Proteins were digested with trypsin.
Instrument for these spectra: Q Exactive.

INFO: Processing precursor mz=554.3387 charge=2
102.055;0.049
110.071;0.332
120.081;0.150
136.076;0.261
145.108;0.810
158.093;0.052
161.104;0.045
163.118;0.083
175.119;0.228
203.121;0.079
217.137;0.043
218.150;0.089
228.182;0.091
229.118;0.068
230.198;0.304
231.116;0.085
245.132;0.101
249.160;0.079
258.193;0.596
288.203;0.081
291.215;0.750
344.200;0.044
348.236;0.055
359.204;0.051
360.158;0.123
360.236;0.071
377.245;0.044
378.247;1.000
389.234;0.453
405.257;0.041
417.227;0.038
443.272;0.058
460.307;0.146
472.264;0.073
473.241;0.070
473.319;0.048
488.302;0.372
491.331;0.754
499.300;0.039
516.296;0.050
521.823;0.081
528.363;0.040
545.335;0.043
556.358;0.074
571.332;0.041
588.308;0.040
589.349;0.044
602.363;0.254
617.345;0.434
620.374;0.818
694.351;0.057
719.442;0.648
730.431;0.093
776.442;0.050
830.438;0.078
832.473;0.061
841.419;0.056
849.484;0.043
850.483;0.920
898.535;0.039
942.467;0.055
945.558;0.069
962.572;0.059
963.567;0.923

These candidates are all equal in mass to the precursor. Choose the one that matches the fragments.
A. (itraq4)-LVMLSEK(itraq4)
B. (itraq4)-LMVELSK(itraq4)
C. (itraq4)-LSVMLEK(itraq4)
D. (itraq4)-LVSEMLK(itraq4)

B

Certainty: 0.99
Peak labels: 102.055 = Imm-E, 145.108 = tag ion, 203.121 = int. MV-CO, 229.118 = int. VE, 230.198 = a_1, 231.116 = int. MV, 258.193 = b_1, 291.215 = y_1, 360.158 = int. MVE, 360.236 = y_2-H2O, 378.247 = y_2, 389.234 = b_2, 417.227 = y_6-NH3^2, 460.307 = a_3, 473.241 = int. MVEL, 473.319 = y_3-H2O, 488.302 = b_3, 491.331 = y_3, 545.335 = precursor-H2O^2, 589.349 = a_4, 602.363 = y_4-H2O, 617.345 = b_4, 620.374 = y_4, 719.442 = y_5, 730.431 = b_5, 832.473 = y_6-H2O, 850.483 = y_6